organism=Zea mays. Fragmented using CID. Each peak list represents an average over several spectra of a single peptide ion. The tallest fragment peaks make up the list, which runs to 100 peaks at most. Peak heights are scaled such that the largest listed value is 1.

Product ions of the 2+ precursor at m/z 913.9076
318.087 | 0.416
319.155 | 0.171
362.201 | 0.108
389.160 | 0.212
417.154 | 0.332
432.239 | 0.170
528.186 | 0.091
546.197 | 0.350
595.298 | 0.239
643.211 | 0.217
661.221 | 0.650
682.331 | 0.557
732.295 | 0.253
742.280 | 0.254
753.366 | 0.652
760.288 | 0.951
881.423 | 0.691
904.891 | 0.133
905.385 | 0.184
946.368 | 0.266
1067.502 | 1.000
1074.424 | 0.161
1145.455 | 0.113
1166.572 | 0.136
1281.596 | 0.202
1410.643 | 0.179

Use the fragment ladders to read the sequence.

Precursor at m/z 913.9076 and 2+, hence neutral mass 1825.801 Da.

y ladder from the C-terminus, baseline water + proton = 19.018:
y 319.155: +300.137 = a gap (could be H + Y, or N + W, in either order)
y 432.239: +113.084 = L/I
y 595.298: +163.059 = Y
y 682.331: +87.033 = S
y 753.366: +71.035 = A
y 881.423: +128.057 = Q
y 1067.502: +186.079 = W
y 1166.572: +99.070 = V
y 1281.596: +115.024 = D
y 1410.643: +129.047 = E
Interval from the last y ion to the full peptide (MH+): 416.16 = a gap that this step does not resolve

Stepping through the b ions from the N-terminus, beginning from a proton (1.007):
b 318.087: +317.080 = a gap that this step does not resolve
b 417.154: +99.067 = V
b 546.197: +129.043 = E
b 661.221: +115.024 = D
b 760.288: +99.067 = V
b 946.368: +186.080 = W
b 1074.424: +128.056 = Q
b 1145.455: +71.031 = A

From these steps alone: {317.080}VEDVWQASYL{300.137}. I and L are not distinguished.

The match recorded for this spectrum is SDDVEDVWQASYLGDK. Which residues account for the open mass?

SDD weighs 317.086, for the gap of 317.080.
GDK weighs 300.143, for the gap of 300.137.
Its calculated mass is 1825.801 Da, and the precursor gives 1825.801.

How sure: near certain
Assignments: [(319.155, "y3"), (432.239, "y4"), (595.298, "y5"), (682.331, "y6"), (753.366, "y7"), (881.423, "y8"), (1067.502, "y9"), (1166.572, "y10"), (1281.596, "y11"), (1410.643, "y12"), (318.087, "b3"), (417.154, "b4"), (546.197, "b5"), (661.221, "b6"), (760.288, "b7"), (946.368, "b8"), (1074.424, "b9"), (1145.455, "b10"), (528.186, "b5-H2O"), (643.211, "b6-H2O"), (742.280, "b7-H2O"), (389.160, "a4"), (732.295, "a7"), (904.891, "parent-H2O 2+"), (905.385, "parent-NH3 2+")]